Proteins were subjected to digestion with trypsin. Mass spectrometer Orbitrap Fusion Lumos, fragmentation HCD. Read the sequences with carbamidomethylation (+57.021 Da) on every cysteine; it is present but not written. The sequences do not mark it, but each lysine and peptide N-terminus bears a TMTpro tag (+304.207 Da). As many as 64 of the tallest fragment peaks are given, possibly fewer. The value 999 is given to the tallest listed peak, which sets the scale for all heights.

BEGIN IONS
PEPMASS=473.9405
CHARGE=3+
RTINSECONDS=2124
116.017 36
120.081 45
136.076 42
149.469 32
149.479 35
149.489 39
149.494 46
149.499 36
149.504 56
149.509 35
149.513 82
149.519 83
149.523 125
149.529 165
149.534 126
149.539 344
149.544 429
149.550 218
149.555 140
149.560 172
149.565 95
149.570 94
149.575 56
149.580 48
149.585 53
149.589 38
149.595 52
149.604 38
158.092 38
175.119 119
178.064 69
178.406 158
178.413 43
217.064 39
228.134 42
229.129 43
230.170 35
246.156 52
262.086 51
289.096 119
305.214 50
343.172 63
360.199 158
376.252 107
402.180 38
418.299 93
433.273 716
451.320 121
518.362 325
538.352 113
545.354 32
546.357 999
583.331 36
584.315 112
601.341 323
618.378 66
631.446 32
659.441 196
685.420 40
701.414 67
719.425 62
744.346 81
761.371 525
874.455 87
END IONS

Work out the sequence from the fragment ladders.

Precursor at m/z 473.9405 and 3+, hence neutral mass 1418.800 Da.

The y-ion series, read from the C-terminus, with a start of 19.018 (water plus a proton):
y1 175.119: +156.101 = R
y2 246.156: +71.037 = A
y3 360.199: +114.043 = N
y5 601.341: +241.142 = perhaps L/I + Q (order unknown)
y6 761.371: +160.030 = C(+57.02)
y7 874.455: +113.084 = L/I
Last y -> MH+ (whole peptide): 545.35 = perhaps L/I + Q, after taking off the terminal +304.21 (order unknown)

b-ion ladder, read starting at the N-terminus, from a single proton (1.007):
b1 376.252: +375.245 = A with the terminal +304.21
b2 433.273: +57.021 = G
b3 546.357: +113.084 = L/I
b4 659.441: +113.084 = L/I

That gives AGLLC[gap 241.142]NAR; these steps do not settle the rest. L = Leu or Ile.

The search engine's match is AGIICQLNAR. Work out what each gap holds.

The gap of 241.142 is QL, calculated 241.143.
Peptide mass: 1418.799 Da (calculated).

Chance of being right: 0.99
Peak labels: 546.357 (b3); 433.273 (b2); 761.371 (y6); 518.362 (a3); 601.341 (y5); 659.441 (b4); 360.199 (y3); 289.096 (int. CQ); 175.119 (y1); 584.315 (y5-NH3); 376.252 (b1); 874.455 (y7); 744.346 (y6-NH3); 343.172 (y3-NH3); 246.156 (y2); 305.214 (tag ion); 229.129 (y2-NH3); 228.134 (int. LN); 402.180 (int. ICQ); 158.092 (y1-NH3); 631.446 (a4)